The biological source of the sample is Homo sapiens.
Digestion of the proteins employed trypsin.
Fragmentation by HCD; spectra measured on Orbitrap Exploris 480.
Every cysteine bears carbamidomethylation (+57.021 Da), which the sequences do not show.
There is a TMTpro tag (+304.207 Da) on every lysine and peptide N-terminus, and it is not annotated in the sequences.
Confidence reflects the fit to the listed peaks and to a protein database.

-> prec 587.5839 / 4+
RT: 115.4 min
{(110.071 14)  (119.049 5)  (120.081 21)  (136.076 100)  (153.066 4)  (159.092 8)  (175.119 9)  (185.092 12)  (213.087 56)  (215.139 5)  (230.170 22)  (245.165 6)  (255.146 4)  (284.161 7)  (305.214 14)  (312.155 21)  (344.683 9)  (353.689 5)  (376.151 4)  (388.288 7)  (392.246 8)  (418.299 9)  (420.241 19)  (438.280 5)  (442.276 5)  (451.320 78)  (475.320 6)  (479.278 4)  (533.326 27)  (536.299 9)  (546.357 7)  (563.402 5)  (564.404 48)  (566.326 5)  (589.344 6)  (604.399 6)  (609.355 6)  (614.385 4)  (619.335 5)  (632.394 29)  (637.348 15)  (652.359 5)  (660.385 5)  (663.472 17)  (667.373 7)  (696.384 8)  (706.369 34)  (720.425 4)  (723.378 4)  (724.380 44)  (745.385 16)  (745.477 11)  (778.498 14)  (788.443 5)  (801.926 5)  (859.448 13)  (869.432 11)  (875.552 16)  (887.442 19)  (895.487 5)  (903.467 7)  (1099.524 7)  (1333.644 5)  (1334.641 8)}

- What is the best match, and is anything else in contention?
  #1 DLVLLGEQFREEYK	99%

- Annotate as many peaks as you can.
  120.081 is F immonium, 136.076 is Y immonium, 305.214 is intact tag, 392.246 is a1, 420.241 is b1, 451.320 is y1, 533.326 is b2, 604.399 is a3, 614.385 is y2, 632.394 is b3, 745.385 is y9^2, 745.477 is b4, 801.926 is y10^2
Probably co-isolated: SSGTSYPDVLK (3+, m/z 588.00): 479.278 is b2, 536.299 is b3, 564.404 is y2, 637.348 is b4, 663.472 is y3, 724.380 is b5, 778.498 is y4, 875.552 is y5, 887.442 is b6, 1099.524 is b8